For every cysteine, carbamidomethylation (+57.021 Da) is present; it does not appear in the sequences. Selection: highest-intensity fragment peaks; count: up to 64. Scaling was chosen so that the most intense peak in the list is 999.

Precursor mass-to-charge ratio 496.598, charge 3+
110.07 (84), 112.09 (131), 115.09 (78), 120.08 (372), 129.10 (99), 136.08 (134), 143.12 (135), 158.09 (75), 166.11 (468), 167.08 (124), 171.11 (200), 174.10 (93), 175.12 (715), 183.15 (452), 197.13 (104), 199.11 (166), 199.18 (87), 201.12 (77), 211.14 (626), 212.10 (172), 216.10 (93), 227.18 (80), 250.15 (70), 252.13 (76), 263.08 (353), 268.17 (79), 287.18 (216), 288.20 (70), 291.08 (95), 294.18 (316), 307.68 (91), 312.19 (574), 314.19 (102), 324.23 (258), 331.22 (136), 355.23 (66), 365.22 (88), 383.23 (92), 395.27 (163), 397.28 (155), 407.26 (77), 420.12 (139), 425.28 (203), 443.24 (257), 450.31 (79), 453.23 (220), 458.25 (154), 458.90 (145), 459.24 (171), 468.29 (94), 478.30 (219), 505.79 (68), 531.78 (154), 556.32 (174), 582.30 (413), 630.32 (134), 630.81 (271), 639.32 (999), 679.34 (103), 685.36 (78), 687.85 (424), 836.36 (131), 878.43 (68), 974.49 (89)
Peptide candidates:
- LPNTAFTERPWR, confident
Formula: C68H102N20O18
Calculated monoisotopic mass: 1486.7681 Da
Bond coverage: 7 of 11
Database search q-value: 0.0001
Observed mass: 1486.772 Da
Peak identities:
y10++: 639.32
y1: 175.12
b2: 211.14
a2: 183.15
y11++: 687.85
y9++: 582.30
immonium F: 120.08
y10-NH3++: 630.81
int(PN): 212.10
y11+++ isotope: 459.24
y8++: 531.78
y3: 458.25
y11+++: 458.90
y10-H2O++: 630.32
immonium R-NH3: 112.09
y11-NH3++: 679.34
int(NT): 216.10
y4++: 307.68
y7-NH3: 974.49
y1-NH3: 158.09

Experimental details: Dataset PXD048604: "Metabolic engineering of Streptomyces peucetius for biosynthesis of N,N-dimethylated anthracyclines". Biological source: Streptomyces peucetius subsp. caesius. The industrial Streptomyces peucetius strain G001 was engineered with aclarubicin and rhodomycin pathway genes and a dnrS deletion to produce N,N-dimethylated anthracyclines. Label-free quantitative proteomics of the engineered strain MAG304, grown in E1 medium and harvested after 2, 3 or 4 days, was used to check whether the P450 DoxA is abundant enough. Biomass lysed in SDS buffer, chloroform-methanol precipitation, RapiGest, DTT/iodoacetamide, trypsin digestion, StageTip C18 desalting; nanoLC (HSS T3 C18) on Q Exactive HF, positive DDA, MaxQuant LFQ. The peptides result from digestion with trypsin. Data were collected with HCD fragmentation on Q Exactive HF.